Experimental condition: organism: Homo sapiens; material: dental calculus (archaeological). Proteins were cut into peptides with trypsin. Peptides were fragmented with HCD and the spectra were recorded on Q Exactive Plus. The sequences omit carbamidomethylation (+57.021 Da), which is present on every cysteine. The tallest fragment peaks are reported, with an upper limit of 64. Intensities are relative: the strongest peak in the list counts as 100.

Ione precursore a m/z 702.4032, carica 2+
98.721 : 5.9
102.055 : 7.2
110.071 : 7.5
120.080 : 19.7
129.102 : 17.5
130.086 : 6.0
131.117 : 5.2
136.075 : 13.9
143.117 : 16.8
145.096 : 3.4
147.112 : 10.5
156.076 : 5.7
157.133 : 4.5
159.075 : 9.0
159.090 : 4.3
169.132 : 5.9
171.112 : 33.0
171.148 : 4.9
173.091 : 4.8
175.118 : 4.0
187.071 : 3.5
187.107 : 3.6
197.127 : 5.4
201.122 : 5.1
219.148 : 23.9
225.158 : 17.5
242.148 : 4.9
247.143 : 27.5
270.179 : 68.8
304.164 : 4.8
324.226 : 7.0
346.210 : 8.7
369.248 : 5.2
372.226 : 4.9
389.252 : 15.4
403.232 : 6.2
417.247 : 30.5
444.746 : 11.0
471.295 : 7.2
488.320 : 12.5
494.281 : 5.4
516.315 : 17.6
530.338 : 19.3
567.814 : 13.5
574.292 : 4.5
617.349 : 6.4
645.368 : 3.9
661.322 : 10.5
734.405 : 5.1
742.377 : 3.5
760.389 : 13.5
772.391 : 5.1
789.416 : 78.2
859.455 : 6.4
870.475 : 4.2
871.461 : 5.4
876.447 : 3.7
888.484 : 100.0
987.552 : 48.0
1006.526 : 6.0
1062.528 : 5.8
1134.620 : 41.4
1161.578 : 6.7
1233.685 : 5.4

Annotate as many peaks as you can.
147.112 y1+, 530.338 y4+, 645.368 y5+, 789.416 y7+, 888.484 y8+, 444.746 y8++, 987.552 y9+, 494.281 y9++, 1134.620 y10+, 567.814 y10++, 1233.685 y11+, 617.349 y11++, 171.112 b2+, 270.179 b3+, 417.247 b4+, 516.315 b5+, 129.102 y1-H2O+, 130.086 y1-NH3+, 772.391 y7-NH3+, 870.475 y8-H2O+, 871.461 y8-NH3+, 143.117 a2+, 389.252 a4+, 488.320 a5+, 187.107 int. VS, 219.148 int. VF-CO, 247.143 int. VF, 346.210 int. VFV, 120.080 imm(F)

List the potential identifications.
GLVFVVSGDNLRK [high]

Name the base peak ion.
The peak at m/z 888.484 is assigned to y8+, which represents the last 8 residues (VSGDNLRK), charge 1+.

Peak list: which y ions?
y1, y4, y5, y7, y8, y9, y10 and y11.

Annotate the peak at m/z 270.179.
The ion b3+ gives the peak at m/z 270.179; it corresponds to the first 3 residues (GLV), charge 1+.